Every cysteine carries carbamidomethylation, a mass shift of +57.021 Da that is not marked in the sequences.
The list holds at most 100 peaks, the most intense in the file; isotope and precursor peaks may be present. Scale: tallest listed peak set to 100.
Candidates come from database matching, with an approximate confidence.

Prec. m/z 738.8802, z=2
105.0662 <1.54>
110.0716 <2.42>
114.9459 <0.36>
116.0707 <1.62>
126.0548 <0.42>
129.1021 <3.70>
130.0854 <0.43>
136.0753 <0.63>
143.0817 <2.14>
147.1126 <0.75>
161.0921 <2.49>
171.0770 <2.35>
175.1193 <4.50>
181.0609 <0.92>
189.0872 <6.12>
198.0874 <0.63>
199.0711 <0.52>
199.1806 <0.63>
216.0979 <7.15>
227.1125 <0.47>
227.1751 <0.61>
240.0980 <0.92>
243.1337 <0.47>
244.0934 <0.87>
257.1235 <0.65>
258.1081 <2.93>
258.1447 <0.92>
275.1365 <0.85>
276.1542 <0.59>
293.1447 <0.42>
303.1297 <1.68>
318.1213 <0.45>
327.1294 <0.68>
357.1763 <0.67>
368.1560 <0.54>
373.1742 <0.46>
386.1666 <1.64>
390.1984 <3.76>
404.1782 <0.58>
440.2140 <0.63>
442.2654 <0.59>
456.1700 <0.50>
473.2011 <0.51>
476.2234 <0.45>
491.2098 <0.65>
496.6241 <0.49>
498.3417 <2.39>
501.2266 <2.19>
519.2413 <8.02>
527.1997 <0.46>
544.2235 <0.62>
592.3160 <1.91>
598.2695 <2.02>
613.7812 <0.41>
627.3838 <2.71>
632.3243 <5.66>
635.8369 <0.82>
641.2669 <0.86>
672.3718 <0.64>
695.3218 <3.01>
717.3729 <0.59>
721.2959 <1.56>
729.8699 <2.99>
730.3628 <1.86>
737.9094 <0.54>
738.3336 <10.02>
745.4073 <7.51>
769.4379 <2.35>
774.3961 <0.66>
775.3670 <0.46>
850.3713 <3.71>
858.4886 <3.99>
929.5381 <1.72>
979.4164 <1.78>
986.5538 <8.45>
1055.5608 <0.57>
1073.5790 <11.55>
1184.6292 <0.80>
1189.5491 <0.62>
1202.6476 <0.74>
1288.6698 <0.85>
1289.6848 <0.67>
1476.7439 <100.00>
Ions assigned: 147.1126 is y1 +K; 276.1542 is y2 +E; 390.1984 is y3 +N; 519.2413 is y4 +E; 632.3243 is y5 +I; 745.4073 is y6 +L; 858.4886 is y7 +L; 929.5381 is y8 +A; 986.5538 is y9 +G; 1073.5790 is y10 +S; 1288.6698 is y12 +SQ; 189.0872 is b2 +ST; 404.1782 is b4 +SQ; 491.2098 is b5 +S; 129.1021 is y1-H2O; 130.0854 is y1-NH3; 258.1447 is y2-H2O; 373.1742 is y3-NH3; 501.2266 is y4-H2O; 1055.5608 is y10-H2O; 1184.6292 is y11-NH3; 592.3160 is y11-H2O 2+; 635.8369 is y12-H2O 2+; 171.0770 is b2-H2O; 258.1081 is b3-H2O; 386.1666 is b4-H2O; 473.2011 is b5-H2O; 161.0921 is a2; 729.8699 is precursor-H2O 2+; 198.0874 is internal SGA-H2O; 216.0979 is internal SGA; 303.1297 is internal SQS; 357.1763 is internal IEN
Interpretation: STSQSGALLIENEK
How sure: high
Next best: none in contention
Mods: none | Molecular formula: C61H105N17O25 | Theoretical neutral mass: 1475.7468 Da | Precursor mass error: -0.6 ppm | Organism: Nematostella vectensis | Observed mass: 1475.746 Da | Peptide ends: one end was not made by the enzyme | Order not fixed by the main ion series: S1-T2, S3-Q4

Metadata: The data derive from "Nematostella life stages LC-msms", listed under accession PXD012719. The material is from Nematostella vectensis. Cleavage enzyme: trypsin. Acquisition instrument: Q Exactive. Where isotope peaks gave a fragment's charge, it was converted to its singly charged m/z.